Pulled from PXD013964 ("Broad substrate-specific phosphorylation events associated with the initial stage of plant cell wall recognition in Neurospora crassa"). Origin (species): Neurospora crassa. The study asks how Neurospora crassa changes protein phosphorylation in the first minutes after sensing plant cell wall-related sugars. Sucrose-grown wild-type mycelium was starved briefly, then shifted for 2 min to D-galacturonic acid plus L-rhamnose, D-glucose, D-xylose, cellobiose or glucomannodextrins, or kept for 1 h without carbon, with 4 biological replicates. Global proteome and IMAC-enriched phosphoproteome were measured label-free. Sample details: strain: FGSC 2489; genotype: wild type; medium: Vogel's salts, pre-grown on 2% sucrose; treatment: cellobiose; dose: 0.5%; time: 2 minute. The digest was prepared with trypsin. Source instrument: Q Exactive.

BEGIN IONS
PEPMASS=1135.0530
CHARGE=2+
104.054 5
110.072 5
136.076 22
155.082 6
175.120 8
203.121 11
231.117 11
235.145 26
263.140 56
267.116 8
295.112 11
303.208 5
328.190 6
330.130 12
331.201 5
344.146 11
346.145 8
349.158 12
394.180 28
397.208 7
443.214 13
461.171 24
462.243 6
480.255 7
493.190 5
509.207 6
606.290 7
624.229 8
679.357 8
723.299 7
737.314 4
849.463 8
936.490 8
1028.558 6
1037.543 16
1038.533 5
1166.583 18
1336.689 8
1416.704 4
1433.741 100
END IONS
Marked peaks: 175.120 y1, 480.255 y4, 679.357 y6, 849.463 y8, 936.490 y9, 1037.543 y10, 1166.583 y11, 1336.689 y13, 1433.741 y14, 263.140 b2, 394.180 b3, 723.299 b6, 1416.704 y14-NH3, 235.145 a2, 155.082 PG internal, 203.121 MV-CO internal, 231.117 MV internal, 267.116 YM-CO internal, 295.112 YM internal, 330.130 VDD internal, 344.146 DDI internal, 346.145 MVD internal, 397.208 PGIE internal, 443.214 VDDI internal, 461.171 MVDD internal, 509.207 YMVD internal, 104.054 M immonium, 136.076 Y immonium
Rank 1: VYMVDDIPGIETSGLAQAYAR
Confidence: 90%
Next best: none
Modified residues: none; Molecular formula: C100H157N25O33S; Mass error: -8.0 ppm; Explained intensity: 86%; Bonds covered: 12 of 20; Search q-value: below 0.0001; Protein: Bifunctional purine biosynthesis protein (ad-5, Q7SDI1); Residues: 285-305; Taxon: Neurospora crassa; Measured neutral mass: 2268.091 Da; Stretches of unproven order: V1-Y2, V4-D6, G9-I10, G14-L15, A16-Q17, A18-A20